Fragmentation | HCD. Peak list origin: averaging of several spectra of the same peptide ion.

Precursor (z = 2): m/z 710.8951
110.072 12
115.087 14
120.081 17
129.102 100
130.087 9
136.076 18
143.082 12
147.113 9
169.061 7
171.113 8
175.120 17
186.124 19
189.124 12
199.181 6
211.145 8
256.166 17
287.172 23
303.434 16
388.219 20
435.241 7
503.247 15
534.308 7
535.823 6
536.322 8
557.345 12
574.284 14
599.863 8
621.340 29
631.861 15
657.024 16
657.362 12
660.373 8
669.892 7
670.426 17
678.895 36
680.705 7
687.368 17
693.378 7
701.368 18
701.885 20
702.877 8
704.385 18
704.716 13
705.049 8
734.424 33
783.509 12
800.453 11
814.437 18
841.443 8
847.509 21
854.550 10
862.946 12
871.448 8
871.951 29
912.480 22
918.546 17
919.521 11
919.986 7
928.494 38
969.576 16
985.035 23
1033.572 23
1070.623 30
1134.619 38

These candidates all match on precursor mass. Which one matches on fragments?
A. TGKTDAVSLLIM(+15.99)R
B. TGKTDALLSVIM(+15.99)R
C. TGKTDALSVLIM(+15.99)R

TGKTDALLSVIM(+15.99)R (B). b and y ion matches: 12 for A, 17 for B and 14 for C.

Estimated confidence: very strong, 99%
Ions assigned:
175.120  y1
287.172  b3
388.219  b4
435.241  y3
503.247  b5
534.308  y4
557.345  y5-CH4SO
574.284  b6
599.863  y11-CH4SO(2+)
621.340  y5
631.861  y11(2+)
660.373  y12(2+)
670.426  y6-CH4SO
678.895  precursor-CH4SO(2+)
687.368  b7
701.885  precursor-H2O(2+)
734.424  y6
783.509  y7-CH4SO
800.453  b8
847.509  y7
854.550  y8-CH4SO
918.546  y8
969.576  y9-CH4SO
1033.572  y9
1070.623  y10-CH4SO
1134.619  y10